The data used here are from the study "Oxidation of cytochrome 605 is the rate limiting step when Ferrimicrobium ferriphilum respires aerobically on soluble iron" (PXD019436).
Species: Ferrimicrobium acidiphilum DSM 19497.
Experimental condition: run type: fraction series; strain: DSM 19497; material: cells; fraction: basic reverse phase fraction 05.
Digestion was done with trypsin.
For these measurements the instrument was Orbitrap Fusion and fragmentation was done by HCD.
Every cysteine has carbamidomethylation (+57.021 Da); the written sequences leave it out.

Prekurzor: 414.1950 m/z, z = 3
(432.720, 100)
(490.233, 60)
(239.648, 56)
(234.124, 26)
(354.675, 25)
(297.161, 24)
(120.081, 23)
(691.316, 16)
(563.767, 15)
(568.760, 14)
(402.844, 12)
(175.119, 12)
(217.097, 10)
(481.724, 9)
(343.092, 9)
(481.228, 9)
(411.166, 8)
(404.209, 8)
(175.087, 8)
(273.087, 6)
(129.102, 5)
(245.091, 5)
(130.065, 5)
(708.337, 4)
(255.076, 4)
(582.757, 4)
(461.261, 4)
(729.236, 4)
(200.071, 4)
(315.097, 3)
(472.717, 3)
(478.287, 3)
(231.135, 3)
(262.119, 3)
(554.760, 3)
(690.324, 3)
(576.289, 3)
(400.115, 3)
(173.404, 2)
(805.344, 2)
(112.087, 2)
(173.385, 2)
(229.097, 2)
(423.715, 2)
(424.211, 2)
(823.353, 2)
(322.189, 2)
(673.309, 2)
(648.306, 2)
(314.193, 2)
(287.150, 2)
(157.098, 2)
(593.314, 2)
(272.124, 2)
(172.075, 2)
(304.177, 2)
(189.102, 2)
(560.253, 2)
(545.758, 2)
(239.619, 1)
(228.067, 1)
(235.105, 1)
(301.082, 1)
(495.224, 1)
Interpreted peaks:
* 112.087 = immonium R-NH3
* 120.081 = immonium F
* 129.102 = internal GV-CO
* 157.098 = internal GV
* 175.119 = y1
* 231.135 = y3-NH3^2
* 234.124 = a2
* 239.648 = y3^2
* 245.091 = b2-NH3
* 262.119 = b2
* 272.124 = internal DGV
* 297.161 = y4^2
* 304.177 = internal FR
* 314.193 = y2-NH3
* 354.675 = y5^2
* 404.209 = y6^2
* 423.715 = y7-H2O^2
* 432.720 = y7^2
* 461.261 = y3-NH3
* 478.287 = y3
* 481.228 = y8-H2O^2
* 481.724 = y8-NH3^2
* 490.233 = y8^2
* 554.760 = y9-H2O^2
* 563.767 = y9^2
* 576.289 = y4-NH3
* 593.314 = y4
* 691.316 = y5-NH3
* 708.337 = y5
Best hit: NFDGVDDFRR
Est. probability: 99%
Also possible: none
Modified residues: none | Calculated mass: 1239.5632 Da | Precursor mass error: -0.1 ppm | Bond coverage: 8 of 9 | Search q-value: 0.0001 | Source protein: Transcriptional repressor NrdR (nrdR, A0A0D8FWR1) | Location: 131-140 | Taxon: Ferrimicrobium acidiphilum | Order not fixed by the main ion series: F8-R9